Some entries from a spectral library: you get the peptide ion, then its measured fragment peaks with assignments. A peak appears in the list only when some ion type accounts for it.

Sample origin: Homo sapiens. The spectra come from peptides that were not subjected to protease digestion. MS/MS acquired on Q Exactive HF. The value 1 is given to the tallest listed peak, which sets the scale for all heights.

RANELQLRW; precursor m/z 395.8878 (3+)
    84.045 [0.20] imm. E-H2O
    86.097 [1.00] imm. L/I
    101.071 [0.07] imm. Q
    102.055 [0.10] imm. E
    159.092 [0.04] imm. W
    205.097 [0.03] y(1)
    270.192 [0.05] int. LR
    342.187 [0.15] b(3)
    344.171 [0.04] y(2)-NH3
    361.198 [0.06] y(2)
    443.236 [0.25] a(4)
    453.221 [0.06] b(4)-H2O
    454.207 [0.05] b(4)-NH3
    471.231 [0.61] b(4)
    474.281 [0.14] y(3)
    584.315 [0.06] b(5)
    585.312 [0.12] y(4)-NH3
    602.340 [0.31] y(4)
How sure: confident